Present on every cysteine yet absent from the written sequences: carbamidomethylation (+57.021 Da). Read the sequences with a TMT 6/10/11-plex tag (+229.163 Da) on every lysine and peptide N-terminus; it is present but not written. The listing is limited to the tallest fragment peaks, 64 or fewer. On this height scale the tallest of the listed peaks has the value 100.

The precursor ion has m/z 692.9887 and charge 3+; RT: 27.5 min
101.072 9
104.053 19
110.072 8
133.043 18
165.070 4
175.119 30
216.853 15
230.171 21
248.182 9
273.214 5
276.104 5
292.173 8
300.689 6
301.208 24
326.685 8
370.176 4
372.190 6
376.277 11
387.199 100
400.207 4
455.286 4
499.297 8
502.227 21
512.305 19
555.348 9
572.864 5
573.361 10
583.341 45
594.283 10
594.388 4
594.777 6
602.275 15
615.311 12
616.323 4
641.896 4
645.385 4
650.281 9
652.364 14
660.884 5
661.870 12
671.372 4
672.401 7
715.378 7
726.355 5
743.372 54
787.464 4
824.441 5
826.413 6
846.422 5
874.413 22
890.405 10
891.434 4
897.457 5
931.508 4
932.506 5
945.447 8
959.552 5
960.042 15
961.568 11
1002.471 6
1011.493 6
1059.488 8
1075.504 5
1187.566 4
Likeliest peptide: APGGACM[Oxidation]QNAMQLDPDR
Confidence in the match: strong
Modifications: oxidation on M7
Elemental formula: C80[13C]4H138N25[15N]O29S3
Monoisotopic mass: 2075.9390 Da
Precursor error: +2.5 ppm
Bond coverage: 14 of 16
Source protein: ADP-ribosylhydrolase ARH1 (Adprh, Q02589)
Species: Rattus norvegicus
Order taken from the database: P2-G3, P15-D16
Ion assignments:
- y1, 175.119
- y3, 387.199
- y4, 502.227
- y5, 615.311
- y6^2+, 372.190
- y7, 874.413
- y8, 945.447
- y9, 1059.488
- y10^2+, 594.283
- b1, 301.208
- b3, 455.286
- b4, 512.305
- b5, 583.341
- b6, 743.372
- b7, 890.405
- y3-NH3, 370.176
- b7-CH4SO, 826.413
- a1, 273.214
- a5, 555.348
- a6, 715.378
- internal-M[Oxidation]Q, 276.104
- Q immonium, 101.072
- M immonium, 104.053
- C(cam) immonium, 133.043
- whole tag, 230.171

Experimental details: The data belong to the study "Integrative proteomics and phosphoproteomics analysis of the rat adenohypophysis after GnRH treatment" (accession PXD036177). The specimen is from Rattus norvegicus. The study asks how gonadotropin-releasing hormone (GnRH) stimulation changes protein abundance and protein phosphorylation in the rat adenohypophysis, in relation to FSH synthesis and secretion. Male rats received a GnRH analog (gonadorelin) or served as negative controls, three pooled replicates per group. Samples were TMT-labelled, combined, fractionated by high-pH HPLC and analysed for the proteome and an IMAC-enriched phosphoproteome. Sample conditions: material: adenohypophysis; multiplexed conditions: negative control and GnRH (gonadorelin) treated. Proteolytic enzyme: trypsin. Instrument: Q Exactive HF, HCD.